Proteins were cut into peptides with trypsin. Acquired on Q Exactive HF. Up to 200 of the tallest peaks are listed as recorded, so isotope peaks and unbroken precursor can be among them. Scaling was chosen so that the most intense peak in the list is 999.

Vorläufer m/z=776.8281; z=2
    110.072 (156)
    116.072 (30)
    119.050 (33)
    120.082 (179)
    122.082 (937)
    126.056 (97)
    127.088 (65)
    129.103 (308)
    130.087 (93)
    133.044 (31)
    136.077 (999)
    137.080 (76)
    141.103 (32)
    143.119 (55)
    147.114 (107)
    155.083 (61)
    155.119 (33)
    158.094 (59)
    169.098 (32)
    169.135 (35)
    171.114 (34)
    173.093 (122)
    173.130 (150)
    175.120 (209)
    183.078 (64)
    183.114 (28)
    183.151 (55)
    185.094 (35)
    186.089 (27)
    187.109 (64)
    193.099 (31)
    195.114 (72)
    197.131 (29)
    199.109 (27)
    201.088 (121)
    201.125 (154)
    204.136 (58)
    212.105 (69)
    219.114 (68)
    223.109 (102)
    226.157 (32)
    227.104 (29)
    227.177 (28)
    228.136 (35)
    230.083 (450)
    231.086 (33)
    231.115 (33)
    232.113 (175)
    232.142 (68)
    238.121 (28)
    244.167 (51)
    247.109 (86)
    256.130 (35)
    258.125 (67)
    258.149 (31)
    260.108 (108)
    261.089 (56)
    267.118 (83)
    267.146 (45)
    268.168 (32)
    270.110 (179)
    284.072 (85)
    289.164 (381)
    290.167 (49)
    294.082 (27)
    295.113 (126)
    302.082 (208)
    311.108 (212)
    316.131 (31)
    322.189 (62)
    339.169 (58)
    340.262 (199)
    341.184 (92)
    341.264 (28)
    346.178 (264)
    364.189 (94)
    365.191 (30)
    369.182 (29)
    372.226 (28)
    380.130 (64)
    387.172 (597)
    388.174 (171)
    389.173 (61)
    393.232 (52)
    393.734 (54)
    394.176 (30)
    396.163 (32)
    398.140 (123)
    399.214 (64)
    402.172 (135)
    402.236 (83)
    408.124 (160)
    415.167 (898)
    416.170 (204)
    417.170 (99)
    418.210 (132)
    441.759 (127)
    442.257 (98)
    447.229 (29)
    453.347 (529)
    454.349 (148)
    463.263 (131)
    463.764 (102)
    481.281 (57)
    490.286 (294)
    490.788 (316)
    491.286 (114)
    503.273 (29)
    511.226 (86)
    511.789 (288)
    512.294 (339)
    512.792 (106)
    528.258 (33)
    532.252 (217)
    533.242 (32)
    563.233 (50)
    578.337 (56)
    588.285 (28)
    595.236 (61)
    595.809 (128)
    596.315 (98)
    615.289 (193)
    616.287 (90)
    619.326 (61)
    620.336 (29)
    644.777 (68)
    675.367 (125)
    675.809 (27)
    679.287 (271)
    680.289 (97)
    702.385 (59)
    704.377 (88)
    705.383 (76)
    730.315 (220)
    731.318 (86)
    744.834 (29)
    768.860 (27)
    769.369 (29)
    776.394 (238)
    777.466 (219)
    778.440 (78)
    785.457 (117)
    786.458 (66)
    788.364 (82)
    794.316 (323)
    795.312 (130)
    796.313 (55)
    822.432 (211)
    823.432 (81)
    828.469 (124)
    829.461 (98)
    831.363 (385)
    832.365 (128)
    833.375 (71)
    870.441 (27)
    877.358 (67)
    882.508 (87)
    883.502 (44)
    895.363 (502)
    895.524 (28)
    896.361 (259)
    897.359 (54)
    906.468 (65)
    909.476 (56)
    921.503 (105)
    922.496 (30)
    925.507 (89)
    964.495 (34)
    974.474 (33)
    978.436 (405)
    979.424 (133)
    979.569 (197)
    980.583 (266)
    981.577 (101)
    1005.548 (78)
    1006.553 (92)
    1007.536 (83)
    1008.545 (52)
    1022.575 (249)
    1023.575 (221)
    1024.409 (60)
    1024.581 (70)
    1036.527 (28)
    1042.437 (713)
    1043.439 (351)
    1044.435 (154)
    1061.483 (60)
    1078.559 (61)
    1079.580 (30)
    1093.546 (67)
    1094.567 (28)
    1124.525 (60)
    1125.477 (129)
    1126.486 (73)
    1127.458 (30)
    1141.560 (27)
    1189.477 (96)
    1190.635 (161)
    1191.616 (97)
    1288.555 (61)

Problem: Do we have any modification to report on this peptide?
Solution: Yes. To be listed: oxidation on M4 and oxidation on M8.

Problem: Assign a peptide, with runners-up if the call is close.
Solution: LSYM[Oxidation]FTDM[Oxidation]NEGGR
Confidence: high, 99%

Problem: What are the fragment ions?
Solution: y1 at 175.120; y2 at 232.142; y3 at 289.164; y4 at 418.210; y5 at 532.252; y6 at 679.287; y7 at 794.316; y8 at 895.363; y9 at 1042.437; y10 at 1189.477; y10²⁺ at 595.236; b2 at 201.125; b3 at 364.189; b4 at 511.226; y1-NH3 at 158.094; y6-CH4SO at 615.289; y7-CH4SO at 730.315; y8-CH4SO at 831.363; y8-H2O at 877.358; y9-CH4SO at 978.436; y10-CH4SO at 1125.477; b2-H2O at 183.114; b3-H2O at 346.178; b4-CH4SO at 447.229; a2 at 173.130; parent-CH4SO²⁺ at 744.834; int(SYM[Oxidation]-H2O) at 380.130; int(M[Oxidation]FT) at 396.163; int(SYM[Oxidation]) at 398.140; imm(F) at 120.082; imm(Y) at 136.077; imm(Y) M+1 at 137.080; y3 M+1 at 290.167; b3 M+1 at 365.191; y6-CH4SO M+1 at 616.287; y6 M+1 at 680.289; y7-CH4SO M+1 at 731.318; y7 M+1 at 795.312; y7 M+2 at 796.313; y8-CH4SO M+1 at 832.365; y8-CH4SO M+2 at 833.375; y8 M+1 at 896.361; y8 M+2 at 897.359; y9 M+1 at 1043.439; y9 M+2 at 1044.435; y10-CH4SO M+1 at 1126.486